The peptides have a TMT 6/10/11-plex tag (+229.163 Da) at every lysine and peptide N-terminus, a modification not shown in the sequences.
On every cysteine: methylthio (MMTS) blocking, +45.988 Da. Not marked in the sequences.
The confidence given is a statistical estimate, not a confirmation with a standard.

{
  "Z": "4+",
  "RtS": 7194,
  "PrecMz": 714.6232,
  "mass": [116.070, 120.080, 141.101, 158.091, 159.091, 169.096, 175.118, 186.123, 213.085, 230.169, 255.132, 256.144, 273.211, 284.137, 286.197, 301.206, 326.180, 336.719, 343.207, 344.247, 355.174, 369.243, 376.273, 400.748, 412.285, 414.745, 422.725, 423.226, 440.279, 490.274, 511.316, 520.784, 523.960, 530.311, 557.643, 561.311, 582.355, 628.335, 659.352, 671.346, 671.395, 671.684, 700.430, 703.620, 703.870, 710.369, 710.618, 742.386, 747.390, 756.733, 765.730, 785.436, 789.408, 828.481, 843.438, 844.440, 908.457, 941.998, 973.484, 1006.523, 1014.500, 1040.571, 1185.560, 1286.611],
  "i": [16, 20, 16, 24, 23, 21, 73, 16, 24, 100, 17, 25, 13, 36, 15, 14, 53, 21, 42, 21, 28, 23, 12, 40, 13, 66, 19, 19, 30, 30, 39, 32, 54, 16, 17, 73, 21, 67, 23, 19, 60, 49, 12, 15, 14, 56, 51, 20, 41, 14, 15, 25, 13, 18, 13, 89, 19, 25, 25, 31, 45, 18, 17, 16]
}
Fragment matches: 120.080 -> immonium F, 141.101 -> int. PA-CO, 158.091 -> y1-NH3, 159.091 -> immonium W, 169.096 -> int. PA, 175.118 -> y1, 213.085 -> int. PD, 230.169 -> intact tag, 256.144 -> int. PW-CO, 284.137 -> int. PW, 326.180 -> y3-NH3, 343.207 -> y3, 355.174 -> int. PWA, 414.745 -> b6++, 422.725 -> y7++, 423.226 -> y7++ 13C, 440.279 -> b2-NH3, 490.274 -> y4, 511.316 -> b3-NH3, 520.784 -> b8++, 523.960 -> b11+++, 530.311 -> int. DGK, 557.643 -> b12+++, 561.311 -> y5, 582.355 -> b4-NH3, 628.335 -> b14+++, 671.346 -> b15+++, 700.430 -> b5, 710.369 -> prec-NH3++++, 710.618 -> prec-NH3++++ 13C, 742.386 -> int. PDGKD, 747.390 -> y6, 765.730 -> b17+++, 785.436 -> b11++, 789.408 -> b18+++, 828.481 -> b6, 843.438 -> int. PDGKDT, 844.440 -> y7, 908.457 -> y14++, 941.998 -> b14++, 973.484 -> y8, 1006.523 -> b15++, 1014.500 -> y16++, 1040.571 -> b8, 1185.560 -> y10, 1286.611 -> y11
Best hit: RAAATQPDGKDTPDEPWAFPAR (prob. 99%)
Modifications: only the fixed ones; Formula: C121[13C]8H197N33[15N]2O38; Share of listed intensity explained: 79%; Bond coverage: 12 of 21; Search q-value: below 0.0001; Observed mass: 2854.464 Da

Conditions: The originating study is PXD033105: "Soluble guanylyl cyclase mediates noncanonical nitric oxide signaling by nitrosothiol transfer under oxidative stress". The study covers Mus musculus and Rattus norvegicus. The sample was digested using trypsin. Spectra from Q Exactive HF.